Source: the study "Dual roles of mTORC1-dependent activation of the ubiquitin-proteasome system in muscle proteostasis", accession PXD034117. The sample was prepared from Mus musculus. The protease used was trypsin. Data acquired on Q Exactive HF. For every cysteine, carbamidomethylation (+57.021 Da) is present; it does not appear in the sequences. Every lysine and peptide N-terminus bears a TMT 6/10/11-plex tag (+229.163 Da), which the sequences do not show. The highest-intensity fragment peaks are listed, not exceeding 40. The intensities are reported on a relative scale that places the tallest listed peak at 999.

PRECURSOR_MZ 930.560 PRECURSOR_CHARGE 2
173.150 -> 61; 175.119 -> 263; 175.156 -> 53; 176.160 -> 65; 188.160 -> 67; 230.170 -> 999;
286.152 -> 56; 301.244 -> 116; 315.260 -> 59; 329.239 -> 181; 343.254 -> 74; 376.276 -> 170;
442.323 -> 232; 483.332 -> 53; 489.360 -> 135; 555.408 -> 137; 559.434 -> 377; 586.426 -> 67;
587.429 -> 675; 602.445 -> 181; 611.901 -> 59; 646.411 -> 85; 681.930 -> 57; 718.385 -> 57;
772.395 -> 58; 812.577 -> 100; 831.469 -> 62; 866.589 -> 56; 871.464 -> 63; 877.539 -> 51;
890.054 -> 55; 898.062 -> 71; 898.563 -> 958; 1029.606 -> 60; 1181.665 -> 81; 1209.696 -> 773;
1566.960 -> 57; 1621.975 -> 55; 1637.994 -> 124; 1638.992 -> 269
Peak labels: y1 = 175.119; intact tag = 230.170; y2-NH3 = 286.152; a1 = 559.434; b1 = 587.429; y7 = 718.385; y8 = 831.469; b4-CH4SO = 866.589; p-CH4SO++ = 898.563; y10 = 1029.606; y12-CH4SO = 1209.696
Peptide call: KPM[Oxidation]VVLGSSALQR, probability 90%
Modified residues: oxidation on M3
Matched intensity: 60%
Cleavages seen: 5 of 12
Protein: NADH-ubiquinone oxidoreductase 75 kDa subunit, mitochondrial (Ndufs1, Q91VD9)
Organism: Mus musculus
Order taken from the database: P2-M3, G7-Q12